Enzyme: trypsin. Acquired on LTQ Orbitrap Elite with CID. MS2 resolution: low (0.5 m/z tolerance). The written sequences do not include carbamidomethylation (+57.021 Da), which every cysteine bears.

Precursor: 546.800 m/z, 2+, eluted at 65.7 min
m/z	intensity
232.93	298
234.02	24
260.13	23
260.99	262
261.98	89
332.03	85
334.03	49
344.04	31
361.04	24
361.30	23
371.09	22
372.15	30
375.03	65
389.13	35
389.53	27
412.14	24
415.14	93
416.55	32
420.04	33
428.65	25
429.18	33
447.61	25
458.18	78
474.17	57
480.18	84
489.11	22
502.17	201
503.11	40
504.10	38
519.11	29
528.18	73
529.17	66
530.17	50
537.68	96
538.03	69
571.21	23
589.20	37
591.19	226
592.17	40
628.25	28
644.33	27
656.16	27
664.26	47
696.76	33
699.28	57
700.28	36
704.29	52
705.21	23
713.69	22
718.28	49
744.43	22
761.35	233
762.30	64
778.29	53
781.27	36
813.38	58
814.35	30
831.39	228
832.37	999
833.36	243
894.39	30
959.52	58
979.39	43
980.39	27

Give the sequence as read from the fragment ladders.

Precursor: m/z 546.800; charge: 2+; neutral mass: 1091.585 Da.

y ions: C-terminus first, starting mass water plus a proton (19.018):
y 375.03: +356.01 = unidentified residues
y 591.19: +216.16 = a gap, perhaps D + T, or E + S
y 704.29: +113.10 = L/I
y 761.35: +57.06 = G
y 832.37: +71.02 = A
y 979.39: +147.02 = F
Subtracting the last y ion from MH+: 113.20 = L/I

b series, N-terminal residue first, counted from a proton (1.007):
b2 260.99: +259.98 = a gap, perhaps E + M, or F + L/I, or L/I + M(+15.99), or P + Y
b3 332.03: +71.04 = A
b4 389.13: +57.10 = G
b5 502.17: +113.04 = L/I
b6 589.20: +87.03 = S
b7 718.28: +129.08 = E
b8 831.39: +113.11 = L/I
b9 959.52: +128.13 = K/Q
What remains between the final b ion and the whole peptide (MH+, less water)? 115.06 = D

Peptide match LFAGLSELKD; calc. mass 1091.586 Da. Caveat: nothing in these steps tells L from I or K from Q.

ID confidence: very high, 99%
Peak identities: a2 = 232.93, b2 = 260.99, b3 = 332.03, a4 = 361.04, b4-H2O = 371.09, y3 = 375.03, b4 = 389.13, a5 = 474.17, b9++ = 480.18, b5 = 502.17, b5 iso1 = 503.11, p-H2O++ = 537.68, b6-H2O = 571.21, b6 = 589.20, y5 = 591.19, y5 iso1 = 592.17, y6 = 704.29, y6 iso1 = 705.21, b7 = 718.28, y7 = 761.35, y7 iso1 = 762.30, b8-H2O = 813.38, b8 = 831.39, y8 = 832.37, y8 iso1 = 833.36, b9 = 959.52, y9 = 979.39, y9 iso1 = 980.39